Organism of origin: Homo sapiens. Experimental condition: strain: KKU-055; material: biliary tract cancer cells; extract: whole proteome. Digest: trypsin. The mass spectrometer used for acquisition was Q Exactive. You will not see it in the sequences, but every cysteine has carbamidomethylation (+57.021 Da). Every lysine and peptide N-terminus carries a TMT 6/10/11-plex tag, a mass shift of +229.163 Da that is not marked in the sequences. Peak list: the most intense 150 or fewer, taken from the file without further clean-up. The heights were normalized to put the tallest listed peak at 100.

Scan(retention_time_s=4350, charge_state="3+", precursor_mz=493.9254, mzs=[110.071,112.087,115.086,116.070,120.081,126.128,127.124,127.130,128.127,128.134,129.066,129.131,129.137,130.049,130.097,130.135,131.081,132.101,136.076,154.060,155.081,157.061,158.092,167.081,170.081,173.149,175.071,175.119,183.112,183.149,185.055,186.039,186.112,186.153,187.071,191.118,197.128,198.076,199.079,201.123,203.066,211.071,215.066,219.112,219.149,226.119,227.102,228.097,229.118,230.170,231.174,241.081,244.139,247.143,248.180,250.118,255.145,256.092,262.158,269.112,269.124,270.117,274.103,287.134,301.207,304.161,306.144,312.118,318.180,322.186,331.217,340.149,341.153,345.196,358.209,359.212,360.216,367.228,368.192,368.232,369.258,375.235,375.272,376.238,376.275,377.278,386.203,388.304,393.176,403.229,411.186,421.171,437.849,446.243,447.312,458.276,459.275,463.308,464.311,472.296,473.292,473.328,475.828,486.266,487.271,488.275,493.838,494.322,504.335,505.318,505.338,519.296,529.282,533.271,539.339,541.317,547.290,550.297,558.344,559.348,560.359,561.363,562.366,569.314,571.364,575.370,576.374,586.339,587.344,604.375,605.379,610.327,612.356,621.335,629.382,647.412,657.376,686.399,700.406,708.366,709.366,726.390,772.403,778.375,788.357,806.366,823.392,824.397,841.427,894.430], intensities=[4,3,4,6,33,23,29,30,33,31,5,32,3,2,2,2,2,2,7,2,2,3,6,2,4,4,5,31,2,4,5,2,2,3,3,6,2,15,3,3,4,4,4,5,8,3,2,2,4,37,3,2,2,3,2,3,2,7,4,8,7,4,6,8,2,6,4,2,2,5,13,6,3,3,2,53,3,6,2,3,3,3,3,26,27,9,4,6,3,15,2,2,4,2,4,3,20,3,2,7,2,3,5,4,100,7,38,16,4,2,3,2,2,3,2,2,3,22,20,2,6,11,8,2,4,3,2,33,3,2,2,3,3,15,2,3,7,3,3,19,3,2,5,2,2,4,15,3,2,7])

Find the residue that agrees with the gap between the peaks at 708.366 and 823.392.
It works out to 115.026, which fits asparagine (N) with deamidation (residue mass 115.027).

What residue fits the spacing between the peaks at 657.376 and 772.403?
Difference 115.027, in line with asparagine (N) with deamidation (residue mass 115.027).

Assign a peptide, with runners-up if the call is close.
EQVAN[Deamidated]SAFVER (prob. 99%)

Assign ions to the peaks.
112.087 (imm. R-NH3) | 120.081 (imm. F) | 126.128 (reporter ion) | 127.124 (reporter ion) | 127.130 (reporter ion) | 128.127 (reporter ion) | 128.134 (reporter ion) | 129.131 (reporter ion) | 129.137 (reporter ion) | 130.135 (reporter ion) | 158.092 (y1-NH3) | 175.071 (int(N[Deamidated]S-CO)) | 175.119 (y1) | 185.055 (int(N[Deamidated]S-H2O)) | 187.071 (int(AN[Deamidated])) | 191.118 (int(AF-CO)) | 201.123 (int(VE-CO)) | 203.066 (int(N[Deamidated]S)) | 219.112 (int(AF)) | 219.149 (int(FV-CO)) | 229.118 (int(VE)) | 230.170 (tag ion) | 231.174 (tag ion 13C) | 247.143 (int(FV)) | 256.092 (int(AN[Deamidated]S-H2O)) | 274.103 (int(AN[Deamidated]S)) | 287.134 (y2-NH3) | 304.161 (y2) | 306.144 (int(SAF)) | 318.180 (int(AFV)) | 331.217 (a1) | 359.212 (b1) | 360.216 (b1 13C) | 386.203 (y3-NH3) | 403.229 (y3) | 421.171 (int(N[Deamidated]SAF)) | 459.275 (a2) | 487.271 (b2) | 488.275 (b2 13C) | 533.271 (y4-NH3) | 550.297 (y4) | 558.344 (a3) | 559.348 (a3 13C) | 569.314 (b3-NH3) | 586.339 (b3) | 587.344 (b3 13C) | 621.335 (y5) | 629.382 (a4) | 657.376 (b4) | 708.366 (y6) | 709.366 (y6 13C) | 772.403 (b5) | 806.366 (y7-NH3) | 823.392 (y7) | 824.397 (y7 13C) | 841.427 (b6-H2O) | 894.430 (y8)

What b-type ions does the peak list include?
b1, b2, b3, b4 and b5.